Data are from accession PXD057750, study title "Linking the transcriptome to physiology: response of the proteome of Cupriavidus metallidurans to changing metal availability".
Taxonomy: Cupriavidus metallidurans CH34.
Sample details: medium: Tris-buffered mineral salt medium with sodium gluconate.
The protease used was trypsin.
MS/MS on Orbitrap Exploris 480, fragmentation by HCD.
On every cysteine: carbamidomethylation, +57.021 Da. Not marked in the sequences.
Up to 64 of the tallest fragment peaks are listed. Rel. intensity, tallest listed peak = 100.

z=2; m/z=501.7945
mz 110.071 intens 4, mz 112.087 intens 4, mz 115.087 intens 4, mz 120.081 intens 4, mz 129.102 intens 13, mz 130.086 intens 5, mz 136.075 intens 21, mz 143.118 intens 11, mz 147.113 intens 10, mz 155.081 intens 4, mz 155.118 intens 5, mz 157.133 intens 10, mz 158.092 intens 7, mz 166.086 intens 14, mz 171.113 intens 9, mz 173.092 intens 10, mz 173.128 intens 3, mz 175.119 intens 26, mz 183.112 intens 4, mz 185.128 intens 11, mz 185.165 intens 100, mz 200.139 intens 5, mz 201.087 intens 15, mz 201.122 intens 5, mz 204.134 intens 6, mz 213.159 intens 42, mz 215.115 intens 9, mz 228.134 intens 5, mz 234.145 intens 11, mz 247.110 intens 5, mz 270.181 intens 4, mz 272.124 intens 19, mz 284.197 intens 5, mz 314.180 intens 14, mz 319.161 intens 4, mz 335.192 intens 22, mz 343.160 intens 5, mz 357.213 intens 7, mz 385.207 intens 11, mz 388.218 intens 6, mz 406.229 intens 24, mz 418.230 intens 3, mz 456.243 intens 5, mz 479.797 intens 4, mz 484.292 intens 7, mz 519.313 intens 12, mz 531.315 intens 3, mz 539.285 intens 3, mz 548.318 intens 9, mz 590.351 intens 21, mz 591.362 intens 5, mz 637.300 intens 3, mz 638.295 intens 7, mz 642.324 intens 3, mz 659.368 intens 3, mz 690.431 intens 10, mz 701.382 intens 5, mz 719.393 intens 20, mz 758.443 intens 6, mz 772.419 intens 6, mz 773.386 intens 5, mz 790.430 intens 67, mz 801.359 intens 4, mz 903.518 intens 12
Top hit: VLAEAIATSK
Probability: 99%
Elemental formula: C44H79N11O15; Monoisotopic mass: 1001.5757 Da; Backbone bonds with an ion: 9 of 9; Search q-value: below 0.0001; Protein: Phosphoglycerate kinase (pgk2, Q1LR39); Organism: Cupriavidus metallidurans
Annotation: 129.102 = y1-H2O; 130.086 = y1-NH3; 147.113 = y1; 155.081 = int. AT-H2O; 157.133 = int. LA-CO; 173.092 = int. AT; 185.128 = int. LA; 185.165 = a2; 201.087 = int. AE; 213.159 = b2; 234.145 = y2; 272.124 = int. AEA; 284.197 = b3; 335.192 = y3; 357.213 = int. AIAT; 385.207 = int. LAEA; 388.218 = y4-H2O; 406.229 = y4; 519.313 = y5; 590.351 = y6; 701.382 = y7-H2O; 719.393 = y7; 772.419 = y8-H2O; 790.430 = y8; 903.518 = y9
Probable second peptide in the scan: VM(+15.99)VQIVDGK/2 at m/z 502.77, with 204.134 = y2; 247.110 = b2; 319.161 = y3; 418.230 = y4; 531.315 = y5; 659.368 = y6; 758.443 = y7